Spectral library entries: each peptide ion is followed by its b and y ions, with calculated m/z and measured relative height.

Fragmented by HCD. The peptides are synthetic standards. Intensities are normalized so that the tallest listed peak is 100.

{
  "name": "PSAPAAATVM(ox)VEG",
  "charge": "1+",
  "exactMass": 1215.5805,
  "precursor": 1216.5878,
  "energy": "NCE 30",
  "peak_list": [[185.092,7,"b(2)"],[256.129,29,"b(3)"],[353.182,16,"b(4)"],[424.219,48,"b(5)"],[451.186,14,"y(4)"],[495.256,85,"b(6)"],[566.293,100,"b(7)"],[667.341,62,"b(8)"],[722.339,6,"y(7)"],[766.409,45,"b(9)"],[913.445,46,"b(10)"],[961.466,50,"y(10)"],[1012.513,26,"b(11)"],[1032.503,11,"y(11)"],[1141.556,20,"b(12)"]]
}

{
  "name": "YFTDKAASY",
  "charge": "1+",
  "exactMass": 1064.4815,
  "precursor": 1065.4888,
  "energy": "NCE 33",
  "peak_list": [[182.081,2,"y(1)"],[269.113,3,"y(2)"],[311.139,64,"b(2)"],[412.187,22,"b(3)"],[527.214,26,"b(4)"],[539.282,26,"y(5)"],[654.309,12,"y(6)"],[655.309,21,"b(5)"],[726.346,100,"b(6)"],[755.357,11,"y(7)"],[797.383,47,"b(7)"],[884.415,19,"b(8)"],[902.425,6,"y(8)"]]
}

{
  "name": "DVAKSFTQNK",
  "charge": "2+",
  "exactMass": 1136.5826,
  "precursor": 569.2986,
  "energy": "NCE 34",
  "peak_list": [[147.113,22,"y(1)"],[215.103,65,"b(2)"],[261.156,35,"y(2)"],[286.140,12,"b(3)"],[389.214,8,"y(3)"],[414.235,5,"b(4)"],[426.732,29,"y(7)²⁺"],[462.251,52,"y(8)²⁺"],[490.262,21,"y(4)"],[501.267,10,"b(5)"],[511.785,16,"y(9)²⁺"],[637.330,20,"y(5)"],[648.335,5,"b(6)"],[724.362,100,"y(6)"],[749.383,4,"b(7)"],[852.457,33,"y(7)"],[877.441,5,"b(8)"],[923.495,43,"y(8)"],[991.484,3,"b(9)"]]
}